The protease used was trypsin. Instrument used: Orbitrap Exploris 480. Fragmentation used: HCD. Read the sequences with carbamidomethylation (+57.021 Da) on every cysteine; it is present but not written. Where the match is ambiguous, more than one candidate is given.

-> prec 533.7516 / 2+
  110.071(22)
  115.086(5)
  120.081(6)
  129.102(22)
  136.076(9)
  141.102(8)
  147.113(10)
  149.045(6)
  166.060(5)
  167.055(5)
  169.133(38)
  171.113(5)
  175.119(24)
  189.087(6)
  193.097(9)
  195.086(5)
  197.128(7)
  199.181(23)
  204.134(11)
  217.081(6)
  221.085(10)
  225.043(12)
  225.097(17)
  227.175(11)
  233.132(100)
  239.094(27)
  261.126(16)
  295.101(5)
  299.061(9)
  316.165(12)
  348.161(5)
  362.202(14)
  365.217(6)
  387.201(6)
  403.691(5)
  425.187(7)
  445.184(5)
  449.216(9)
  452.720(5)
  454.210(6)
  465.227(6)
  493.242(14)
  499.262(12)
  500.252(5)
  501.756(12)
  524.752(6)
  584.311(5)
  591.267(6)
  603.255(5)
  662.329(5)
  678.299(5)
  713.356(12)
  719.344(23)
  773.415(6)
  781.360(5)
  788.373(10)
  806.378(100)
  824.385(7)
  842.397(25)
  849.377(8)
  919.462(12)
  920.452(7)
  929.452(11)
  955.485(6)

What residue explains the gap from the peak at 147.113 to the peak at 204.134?
Subtraction gives 57.021, which matches the residue mass of glycine (G) (57.021).

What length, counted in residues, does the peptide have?
A total of 10 residues.

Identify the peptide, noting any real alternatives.
M[Oxidation]ISGYHGTGK - 0.99

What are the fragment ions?
806.378	y8
233.132	a2
719.344	y7
110.071	imm(H)
129.102	y1-18
261.126	b2
362.202	y4
501.756	parent-64(2+)
499.262	y5
919.462	y9
204.134	y2
147.113	y1
788.373	y8-18
136.076	imm(Y)
197.128	b2-64
524.752	parent-18(2+)
662.329	y6
403.691	y8(2+)
348.161	b3
445.184	SGYH internal
195.086	HG internal